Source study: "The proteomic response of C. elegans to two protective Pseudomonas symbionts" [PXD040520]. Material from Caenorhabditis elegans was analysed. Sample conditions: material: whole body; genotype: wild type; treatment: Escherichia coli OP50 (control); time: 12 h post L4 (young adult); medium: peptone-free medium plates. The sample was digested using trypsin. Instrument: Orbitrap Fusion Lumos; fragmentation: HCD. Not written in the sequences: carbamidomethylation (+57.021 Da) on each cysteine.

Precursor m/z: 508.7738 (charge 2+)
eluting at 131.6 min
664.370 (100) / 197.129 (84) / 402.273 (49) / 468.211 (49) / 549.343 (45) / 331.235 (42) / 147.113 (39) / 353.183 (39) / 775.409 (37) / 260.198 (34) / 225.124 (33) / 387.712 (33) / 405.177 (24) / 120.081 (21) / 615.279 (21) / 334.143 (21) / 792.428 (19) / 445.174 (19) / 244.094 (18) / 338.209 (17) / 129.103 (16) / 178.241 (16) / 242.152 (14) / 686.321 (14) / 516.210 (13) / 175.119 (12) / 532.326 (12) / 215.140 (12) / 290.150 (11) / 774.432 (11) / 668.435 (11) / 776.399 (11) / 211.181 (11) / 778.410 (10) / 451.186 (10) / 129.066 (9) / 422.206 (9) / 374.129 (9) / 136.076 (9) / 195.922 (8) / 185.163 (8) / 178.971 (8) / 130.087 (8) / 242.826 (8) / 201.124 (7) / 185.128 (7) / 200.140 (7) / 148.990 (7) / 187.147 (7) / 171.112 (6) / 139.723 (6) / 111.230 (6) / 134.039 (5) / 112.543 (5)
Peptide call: (-17.03)-QLQDFAALK
How sure: secure, 99%
Modified residues: cyclisation to pyroglutamate on the N-terminus; Calculated monoisotopic mass: 1015.5338 Da; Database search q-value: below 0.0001; From protein: Myosin-3 (myo-3, P12844); Protein positions: 1282-1290; Residues the ladder does not order: Q1-L2
Fragment assignments:
- 120.08: imm F
- 129.10: y1-H2O+
- 130.09: y1-NH3+
- 147.11: y1+
- 185.13: int(AL)
- 197.13: a2+
- 225.12: b2+
- 242.15: int(LQ)
- 244.09: int(QD)
- 260.20: y2+
- 290.15: int(FAA)
- 331.24: y3+
- 334.14: int(DFA)
- 353.18: b3+
- 387.71: y7-H2O++
- 402.27: y4+
- 405.18: int(DFAA)
- 451.19: b4-NH3+
- 468.21: b4+
- 549.34: y5+
- 615.28: b5+
- 664.37: y6+
- 686.32: b6+
- 775.41: y7-NH3+
- 792.43: y7+